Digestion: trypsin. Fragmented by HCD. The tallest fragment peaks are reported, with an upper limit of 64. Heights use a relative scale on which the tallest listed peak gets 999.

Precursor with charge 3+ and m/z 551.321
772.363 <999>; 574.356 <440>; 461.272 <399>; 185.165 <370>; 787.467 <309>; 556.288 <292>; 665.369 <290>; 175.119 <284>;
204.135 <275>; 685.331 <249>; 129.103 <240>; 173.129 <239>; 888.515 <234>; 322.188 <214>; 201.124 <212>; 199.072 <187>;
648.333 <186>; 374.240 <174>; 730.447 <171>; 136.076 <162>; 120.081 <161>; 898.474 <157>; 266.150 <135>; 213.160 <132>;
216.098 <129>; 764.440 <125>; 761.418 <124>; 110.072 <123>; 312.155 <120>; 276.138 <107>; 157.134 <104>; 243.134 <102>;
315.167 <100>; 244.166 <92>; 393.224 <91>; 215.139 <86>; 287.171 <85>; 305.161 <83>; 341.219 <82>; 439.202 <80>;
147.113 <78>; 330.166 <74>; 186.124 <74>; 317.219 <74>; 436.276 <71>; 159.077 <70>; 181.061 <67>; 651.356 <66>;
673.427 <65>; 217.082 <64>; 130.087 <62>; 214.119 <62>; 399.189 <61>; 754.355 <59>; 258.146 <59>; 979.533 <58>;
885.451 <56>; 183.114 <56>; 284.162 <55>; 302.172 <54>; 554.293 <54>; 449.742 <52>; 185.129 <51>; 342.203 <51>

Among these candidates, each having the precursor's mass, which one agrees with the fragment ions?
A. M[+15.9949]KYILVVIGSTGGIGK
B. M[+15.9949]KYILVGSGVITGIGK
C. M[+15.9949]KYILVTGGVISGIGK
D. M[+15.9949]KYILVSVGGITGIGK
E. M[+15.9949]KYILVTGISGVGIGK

Answer: C
Ion matches (b and y): 9 for A, 9 for B, 15 for C, 9 for D and 11 for E.

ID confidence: confident
Peak assignments:
129.103,y1-H2O
130.087,y1-NH3
136.076,imm(Y)
147.113,y1
186.124,y2-H2O
204.135,y2
214.119,int GGV
216.098,int TGG
258.146,int VTG
276.138,b2
315.167,int VTGG
317.219,y3
374.240,y4
439.202,b3
461.272,y5
574.356,y6
665.369,b5
673.427,y7
730.447,y8
764.440,b6
787.467,y9
888.515,y10
979.533,b9